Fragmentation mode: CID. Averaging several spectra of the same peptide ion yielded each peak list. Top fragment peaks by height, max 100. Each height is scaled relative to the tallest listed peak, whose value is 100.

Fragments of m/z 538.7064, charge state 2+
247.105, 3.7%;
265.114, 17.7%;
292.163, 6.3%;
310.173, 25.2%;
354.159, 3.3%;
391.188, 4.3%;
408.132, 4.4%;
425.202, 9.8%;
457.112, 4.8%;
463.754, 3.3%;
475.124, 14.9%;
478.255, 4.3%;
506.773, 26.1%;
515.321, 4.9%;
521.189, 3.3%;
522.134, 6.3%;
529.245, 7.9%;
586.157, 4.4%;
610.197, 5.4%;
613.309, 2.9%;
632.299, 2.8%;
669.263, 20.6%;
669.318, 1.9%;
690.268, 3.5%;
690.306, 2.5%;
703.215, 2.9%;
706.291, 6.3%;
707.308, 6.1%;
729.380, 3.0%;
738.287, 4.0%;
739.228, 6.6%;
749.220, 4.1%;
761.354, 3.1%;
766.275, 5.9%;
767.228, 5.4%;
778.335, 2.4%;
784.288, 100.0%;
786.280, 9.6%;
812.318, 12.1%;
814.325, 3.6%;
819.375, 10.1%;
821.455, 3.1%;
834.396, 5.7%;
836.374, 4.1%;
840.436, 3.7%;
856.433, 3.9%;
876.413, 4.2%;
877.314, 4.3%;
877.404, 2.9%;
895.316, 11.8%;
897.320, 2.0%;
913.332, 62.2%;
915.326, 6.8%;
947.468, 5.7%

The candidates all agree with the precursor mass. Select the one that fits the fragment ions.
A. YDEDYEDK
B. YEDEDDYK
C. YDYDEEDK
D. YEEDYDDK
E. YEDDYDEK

YEDEDDYK (B).

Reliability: near certain, 99%
Assigned peaks:
310.173  y2
425.202  y3
669.263  y5
784.288  y6
913.332  y7
408.132  b3
767.228  b6
292.163  y2-H2O
766.275  y6-H2O
895.316  y7-H2O
749.220  b6-H2O
265.114  a2
739.228  a6
475.124  int DEDD